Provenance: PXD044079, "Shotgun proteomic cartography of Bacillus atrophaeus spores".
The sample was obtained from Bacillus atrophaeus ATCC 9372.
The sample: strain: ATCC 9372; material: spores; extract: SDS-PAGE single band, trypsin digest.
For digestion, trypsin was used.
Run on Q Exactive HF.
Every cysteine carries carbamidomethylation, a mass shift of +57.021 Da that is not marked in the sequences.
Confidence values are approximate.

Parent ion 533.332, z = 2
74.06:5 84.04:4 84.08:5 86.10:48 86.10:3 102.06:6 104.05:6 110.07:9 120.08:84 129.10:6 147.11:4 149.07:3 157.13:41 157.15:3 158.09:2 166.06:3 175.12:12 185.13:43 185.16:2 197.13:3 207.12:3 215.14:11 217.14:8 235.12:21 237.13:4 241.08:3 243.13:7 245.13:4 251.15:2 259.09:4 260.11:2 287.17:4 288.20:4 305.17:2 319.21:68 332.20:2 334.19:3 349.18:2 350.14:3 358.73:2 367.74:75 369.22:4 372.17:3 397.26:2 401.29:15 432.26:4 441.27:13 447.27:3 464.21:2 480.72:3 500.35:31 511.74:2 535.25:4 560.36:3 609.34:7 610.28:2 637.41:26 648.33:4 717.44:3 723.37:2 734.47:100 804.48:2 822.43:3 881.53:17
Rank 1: ALFPHVLLR 99%
Modified residues: none; Elemental formula: C52H84N14O10; Intensity explained: 81%; Backbone bonds with an ion: 7 of 8; Organism: Bacillus atrophaeus; Precursor neutral mass: 1064.649 Da
Peak labels:
* 734.47 = y6
* 120.08 = imm F
* 367.74 = y6 2+
* 319.21 = y5 2+
* 86.10 = imm L/I
* 185.13 = b2
* 157.13 = a2
* 500.35 = y4
* 637.41 = y5
* 235.12 = int PH
* 881.53 = y7
* 401.29 = y3
* 441.27 = y7 2+
* 175.12 = y1
* 110.07 = imm H
* 245.13 = int FP
* 288.20 = y2
* 237.13 = int HV
* 334.19 = int PHV
* 207.12 = int PH-CO
* 717.44 = y6-NH3
* 447.27 = int PHVL
* 560.36 = int PHVLL
* 332.20 = b3
* 158.09 = y1-NH3